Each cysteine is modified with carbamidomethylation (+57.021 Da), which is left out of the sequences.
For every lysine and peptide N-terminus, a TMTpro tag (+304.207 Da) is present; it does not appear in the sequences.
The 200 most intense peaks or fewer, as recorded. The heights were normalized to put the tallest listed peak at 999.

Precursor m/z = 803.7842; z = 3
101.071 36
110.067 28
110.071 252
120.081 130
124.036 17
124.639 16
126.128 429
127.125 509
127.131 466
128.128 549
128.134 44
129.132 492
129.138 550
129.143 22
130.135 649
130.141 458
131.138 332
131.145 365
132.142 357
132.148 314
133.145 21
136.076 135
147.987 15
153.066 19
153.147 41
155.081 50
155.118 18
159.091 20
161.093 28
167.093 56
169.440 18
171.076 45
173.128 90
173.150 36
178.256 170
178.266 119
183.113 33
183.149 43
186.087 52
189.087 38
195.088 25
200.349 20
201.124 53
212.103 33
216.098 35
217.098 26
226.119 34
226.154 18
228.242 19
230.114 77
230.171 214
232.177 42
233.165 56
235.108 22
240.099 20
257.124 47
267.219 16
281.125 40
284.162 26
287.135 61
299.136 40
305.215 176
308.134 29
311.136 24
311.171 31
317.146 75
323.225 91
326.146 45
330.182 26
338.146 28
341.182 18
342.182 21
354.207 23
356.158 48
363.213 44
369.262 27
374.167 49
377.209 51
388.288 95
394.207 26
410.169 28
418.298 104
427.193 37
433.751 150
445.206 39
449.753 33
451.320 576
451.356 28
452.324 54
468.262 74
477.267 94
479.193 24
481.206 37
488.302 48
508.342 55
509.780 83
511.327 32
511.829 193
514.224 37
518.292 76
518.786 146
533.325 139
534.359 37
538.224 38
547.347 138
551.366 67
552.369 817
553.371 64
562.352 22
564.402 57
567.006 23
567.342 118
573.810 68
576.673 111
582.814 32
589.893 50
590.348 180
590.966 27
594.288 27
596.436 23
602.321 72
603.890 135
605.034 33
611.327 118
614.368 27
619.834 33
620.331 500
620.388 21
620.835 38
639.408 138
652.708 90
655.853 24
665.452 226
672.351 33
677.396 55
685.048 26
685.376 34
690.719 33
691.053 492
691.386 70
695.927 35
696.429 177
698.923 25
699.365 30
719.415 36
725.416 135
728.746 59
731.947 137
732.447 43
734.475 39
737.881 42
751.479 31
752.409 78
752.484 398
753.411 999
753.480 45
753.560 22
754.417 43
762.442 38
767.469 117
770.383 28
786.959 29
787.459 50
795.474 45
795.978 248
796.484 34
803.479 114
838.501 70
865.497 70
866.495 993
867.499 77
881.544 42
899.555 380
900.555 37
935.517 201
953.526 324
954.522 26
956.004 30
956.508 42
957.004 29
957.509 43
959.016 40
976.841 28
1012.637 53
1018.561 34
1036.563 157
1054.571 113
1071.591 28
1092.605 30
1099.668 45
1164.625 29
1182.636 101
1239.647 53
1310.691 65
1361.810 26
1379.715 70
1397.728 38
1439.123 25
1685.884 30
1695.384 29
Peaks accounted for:
* 451.320 = y1 +K
* 552.369 = y2 +T
* 665.452 = y3 +L
* 752.484 = y4 +S
* 899.555 = y5 +F
* 1012.637 = y6 +L
* 1099.668 = y7 +S
* 614.368 = y9++ +GA
* 418.298 = b1 +L
* 533.325 = b2 +D
* 590.348 = b3 +G
* 753.411 = b4 +Y
* 866.495 = b5 +I
* 953.526 = b6 +S
* 1054.571 = b7 +T
* 1182.636 = b8 +Q
* 1239.647 = b9 +G
* 1310.691 = b10 +A
* 1397.728 = b11 +S
* 534.359 = y2-H2O
* 734.475 = y4-H2O
* 881.544 = y5-H2O
* 935.517 = b6-H2O
* 1036.563 = b7-H2O
* 1164.625 = b8-H2O
* 1379.715 = b11-H2O
* 562.352 = a3
* 725.416 = a4
* 838.501 = a5
* 161.093 = ST-CO internal
* 171.076 = ST-H2O internal
* 173.128 = IS-CO internal
* 183.113 = IS-H2O internal
* 186.087 = QG internal
* 189.087 = ST internal
* 201.124 = IS internal
* 212.103 = TQ-H2O internal
* 216.098 = GAS internal
* 217.098 = FS-H2O internal
* 230.114 = TQ internal
* 235.108 = FS internal
* 257.124 = QGA internal
* 287.135 = TQG internal
* 299.136 = STQ-H2O internal
* 317.146 = STQ internal
* 374.167 = STQG internal
* 101.071 = Imm-Q
* 120.081 = Imm-F
* 136.076 = Imm-Y
* 305.215 = intact tag
* 126.128 = reporter
* 127.125 = reporter
* 127.131 = reporter
* 128.128 = reporter
* 128.134 = reporter
* 129.132 = reporter
* 129.138 = reporter
* 129.143 = reporter
* 130.135 = reporter
* 130.141 = reporter
* 131.138 = reporter
* 131.145 = reporter
* 132.142 = reporter
* 132.148 = reporter
* 133.145 = reporter
* 452.324 = y1 13C
* 553.371 = y2 13C
* 754.417 = b4 13C
* 867.499 = b5 13C
* 900.555 = y5 13C
* 954.522 = b6 13C
Potential peptides:
1. LDGYISTQGASLFSLTK (highly likely)
Modifications: only the fixed ones
Calculated mass: 2408.3448 Da
Mass error: -5.8 ppm
Matched intensity: 63%
Protein's organism: Mus musculus
Neutral mass: 2408.331 Da
Peptide ends: one end was not made by the enzyme

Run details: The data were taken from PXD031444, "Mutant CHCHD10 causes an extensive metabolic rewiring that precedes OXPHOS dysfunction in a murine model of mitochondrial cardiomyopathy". Organism of origin: Mus musculus. Recorded for this sample: material: heart. Protein cleavage by trypsin. Which instrument and fragmentation? Orbitrap Fusion Lumos and HCD.